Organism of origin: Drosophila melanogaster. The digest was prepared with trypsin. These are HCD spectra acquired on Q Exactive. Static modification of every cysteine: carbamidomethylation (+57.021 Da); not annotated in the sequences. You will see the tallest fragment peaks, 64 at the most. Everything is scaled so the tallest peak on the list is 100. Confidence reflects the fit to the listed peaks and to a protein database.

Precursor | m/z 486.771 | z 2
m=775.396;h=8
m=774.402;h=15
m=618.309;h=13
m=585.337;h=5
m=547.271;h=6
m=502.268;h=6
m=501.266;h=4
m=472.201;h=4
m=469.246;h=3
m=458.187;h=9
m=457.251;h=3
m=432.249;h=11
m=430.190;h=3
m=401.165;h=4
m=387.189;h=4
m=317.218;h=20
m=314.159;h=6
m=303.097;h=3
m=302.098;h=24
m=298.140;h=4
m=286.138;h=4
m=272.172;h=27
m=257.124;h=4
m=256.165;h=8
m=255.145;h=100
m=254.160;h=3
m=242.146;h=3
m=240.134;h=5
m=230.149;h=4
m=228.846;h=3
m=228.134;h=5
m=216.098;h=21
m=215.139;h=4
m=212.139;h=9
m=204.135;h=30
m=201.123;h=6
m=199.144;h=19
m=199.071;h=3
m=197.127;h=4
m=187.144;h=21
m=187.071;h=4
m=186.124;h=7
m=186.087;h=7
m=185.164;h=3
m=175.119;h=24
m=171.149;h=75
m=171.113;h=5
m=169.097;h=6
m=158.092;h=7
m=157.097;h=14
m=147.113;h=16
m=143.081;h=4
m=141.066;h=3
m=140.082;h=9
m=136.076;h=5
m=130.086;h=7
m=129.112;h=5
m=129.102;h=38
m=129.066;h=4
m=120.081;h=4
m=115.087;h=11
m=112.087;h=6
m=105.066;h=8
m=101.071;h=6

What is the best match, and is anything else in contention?
VVGVADDIGK (99%)

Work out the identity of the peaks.
* 147.113 = y1
* 204.135 = y2
* 317.218 = y3
* 432.249 = y4
* 547.271 = y5
* 618.309 = y6
* 774.402 = y8
* 199.144 = b2
* 256.165 = b3
* 129.102 = y1-H2O
* 130.086 = y1-NH3
* 186.124 = y2-H2O
* 171.149 = a2
* 228.134 = int GVA
* 286.138 = int VAD
* 302.098 = int ADD
* 401.165 = int VADD